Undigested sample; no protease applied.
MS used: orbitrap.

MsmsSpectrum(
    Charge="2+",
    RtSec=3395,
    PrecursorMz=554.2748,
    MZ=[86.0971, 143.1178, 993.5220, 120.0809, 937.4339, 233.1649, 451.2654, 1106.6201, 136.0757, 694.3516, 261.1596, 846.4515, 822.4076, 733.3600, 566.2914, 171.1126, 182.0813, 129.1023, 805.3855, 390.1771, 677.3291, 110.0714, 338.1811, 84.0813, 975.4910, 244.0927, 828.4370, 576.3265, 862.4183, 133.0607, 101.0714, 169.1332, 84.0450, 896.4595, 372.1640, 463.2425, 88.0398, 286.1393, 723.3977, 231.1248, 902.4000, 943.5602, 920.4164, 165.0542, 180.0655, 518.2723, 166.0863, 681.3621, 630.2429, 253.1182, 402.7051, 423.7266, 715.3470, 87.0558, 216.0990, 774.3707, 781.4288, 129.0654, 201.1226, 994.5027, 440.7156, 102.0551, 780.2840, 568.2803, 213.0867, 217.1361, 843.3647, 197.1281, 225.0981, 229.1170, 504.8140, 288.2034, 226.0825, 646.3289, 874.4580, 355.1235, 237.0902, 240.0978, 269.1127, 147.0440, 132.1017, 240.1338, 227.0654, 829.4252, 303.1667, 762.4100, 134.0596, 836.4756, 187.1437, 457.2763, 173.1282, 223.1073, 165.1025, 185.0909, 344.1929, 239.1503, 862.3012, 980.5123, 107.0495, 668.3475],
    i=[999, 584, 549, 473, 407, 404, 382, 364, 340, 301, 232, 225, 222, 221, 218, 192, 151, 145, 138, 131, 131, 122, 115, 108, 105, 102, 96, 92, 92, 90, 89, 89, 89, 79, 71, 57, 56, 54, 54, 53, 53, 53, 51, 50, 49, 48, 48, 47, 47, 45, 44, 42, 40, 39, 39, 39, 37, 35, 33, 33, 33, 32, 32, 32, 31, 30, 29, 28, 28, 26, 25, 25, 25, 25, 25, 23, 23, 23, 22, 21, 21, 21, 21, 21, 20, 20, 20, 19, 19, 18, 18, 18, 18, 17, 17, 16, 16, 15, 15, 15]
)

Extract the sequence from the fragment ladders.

A precursor at m/z 554.2748 with charge 2+ means a neutral mass of 1106.535 Da.

With water plus a proton (19.018) as the starting point, the y ladder from the C-terminus reads:
y1 182.0813: +163.0635 = Y
y2 338.1811: +156.0998 = R
y3 451.2654: +113.0843 = L/I
y4 566.2914: +115.0260 = D
y5 694.3516: +128.0602 = Q
y6 822.4076: +128.0560 = Q
y7 937.4339: +115.0263 = D
Taking the last y ion from MH+ leaves 170.11 = a gap that could be A + V, or G + L/I

b ladder from the N-terminus, baseline proton = 1.007:
b2 171.1126: +170.1053 = a gap that could be A + V, or G + L/I
b3 286.1393: +115.0267 = D

So far the sequence reads [170.1053 Da]DQQDLRY, with masses in place of the unread parts. Leu and Ile weigh the same, so both are written L.

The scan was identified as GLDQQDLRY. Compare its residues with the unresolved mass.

- GL: calculated 170.106, observed 170.1053
The peptide's calculated mass is 1106.536 Da.

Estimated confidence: 99%
Fragment assignments:
ion	m/z
imm(Q-NH3)	84.0450
imm(L/I)	86.0971
imm(D)	88.0398
imm(Q)	101.0714
imm(Y)	136.0757
a(2)	143.1178
b(2)	171.1126
y(1)	182.0813
internal-LD-CO	201.1226
internal-DQ-CO	216.0990
internal-LD	229.1170
internal-DQ	244.0927
b(3)	286.1393
y(2)	338.1811
y(6)-H2O^2	402.7051
y(3)	451.2654
y(4)	566.2914
y(5)-NH3	677.3291
y(5)	694.3516
y(6)-NH3	805.3855
y(6)	822.4076
y(7)-NH3	920.4164
y(7)	937.4339